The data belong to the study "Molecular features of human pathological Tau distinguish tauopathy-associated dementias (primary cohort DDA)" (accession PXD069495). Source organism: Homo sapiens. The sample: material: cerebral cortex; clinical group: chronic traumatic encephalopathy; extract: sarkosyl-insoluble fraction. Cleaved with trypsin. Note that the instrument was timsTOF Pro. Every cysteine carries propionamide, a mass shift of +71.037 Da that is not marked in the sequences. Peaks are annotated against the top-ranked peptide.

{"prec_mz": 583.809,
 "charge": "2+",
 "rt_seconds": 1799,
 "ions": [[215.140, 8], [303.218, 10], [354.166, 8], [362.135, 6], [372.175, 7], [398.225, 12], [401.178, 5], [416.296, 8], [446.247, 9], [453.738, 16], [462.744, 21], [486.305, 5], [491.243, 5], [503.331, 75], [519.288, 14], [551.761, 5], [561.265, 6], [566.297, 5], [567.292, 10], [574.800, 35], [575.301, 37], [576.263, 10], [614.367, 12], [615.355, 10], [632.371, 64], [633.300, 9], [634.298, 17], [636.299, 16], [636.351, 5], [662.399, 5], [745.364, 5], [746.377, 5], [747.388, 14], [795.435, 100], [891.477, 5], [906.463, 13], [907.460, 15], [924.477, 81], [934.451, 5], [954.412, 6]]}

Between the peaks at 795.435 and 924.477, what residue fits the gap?
Difference 129.042, in line with glutamate (E) (residue mass 129.043).

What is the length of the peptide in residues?
Peptide length = 9 residues.

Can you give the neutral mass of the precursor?
A neutral mass of 1165.603 Da follows from (m/z − 1.00728) × 2.

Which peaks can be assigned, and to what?
795.435 = y6, 924.477 = y7, 503.331 = y4, 632.371 = y5, 575.301 = parent-17^2+, 574.800 = parent-18^2+, 462.744 = y7^2+, 453.738 = y7-18^2+, 907.460 = y7-17, 519.288 = y8^2+, 906.463 = y7-18, 614.367 = y5-18, 398.225 = y6^2+, 615.355 = y5-17, 303.218 = y2, 354.166 = b3-18, 215.140 = a2, 416.296 = y3, 372.175 = b3, 486.305 = y4-17

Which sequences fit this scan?
ELEYESLKR [99%]

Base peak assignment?
m/z 795.435 represents y6, namely the last 6 residues (YESLKR), charge 1+.

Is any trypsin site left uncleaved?
1 missed, following K8.

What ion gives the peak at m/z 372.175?
You are looking at b3 at m/z 372.175, which corresponds to the first 3 residues (ELE), charge 1+.

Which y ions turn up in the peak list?
y2, y3, y4, y5, y6, y7 and y8.